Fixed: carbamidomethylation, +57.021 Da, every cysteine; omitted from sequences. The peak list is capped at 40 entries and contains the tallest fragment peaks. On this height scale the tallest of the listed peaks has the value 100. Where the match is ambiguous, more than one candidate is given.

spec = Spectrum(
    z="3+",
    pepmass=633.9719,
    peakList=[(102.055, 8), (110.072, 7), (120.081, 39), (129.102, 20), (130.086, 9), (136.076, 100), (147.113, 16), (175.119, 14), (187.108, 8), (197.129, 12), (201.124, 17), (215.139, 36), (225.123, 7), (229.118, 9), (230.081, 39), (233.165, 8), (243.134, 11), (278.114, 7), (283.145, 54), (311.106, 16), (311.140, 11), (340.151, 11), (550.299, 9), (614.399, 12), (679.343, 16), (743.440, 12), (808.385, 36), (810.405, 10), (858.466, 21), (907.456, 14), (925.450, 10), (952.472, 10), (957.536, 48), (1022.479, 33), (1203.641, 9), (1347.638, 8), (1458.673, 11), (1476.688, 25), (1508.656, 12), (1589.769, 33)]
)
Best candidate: YFIEEEEQKELWEK (confidence 0.90)
Mods: none | Chemical formula: C88H126N18O29 | Monoisotopic mass: 1898.8938 Da | Mass error: +0.0 ppm | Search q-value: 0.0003 | Protein match: Uncharacterized protein (Tb11.01.6740, Q381S5) | Observed mass: 1898.894 Da | Order not fixed by the main ion series: Y1-F2, E5-E13
Matched peaks: y1 = 147.113 | y10 = 1347.638 | y11 = 1476.688 | y12 = 1589.769 | b2 = 311.140 | y1-H2O = 129.102 | y1-NH3 = 130.086 | y11-H2O = 1458.673 | a2 = 283.145 | immonium E = 102.055 | immonium F = 120.081 | immonium Y = 136.076

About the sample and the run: The sample is from Trypanosoma brucei. Recorded for this sample: material: cells; time: bloodstream form. For digestion, trypsin was used. Run on Q Exactive. Note that fragments of known charge are reported as if singly charged.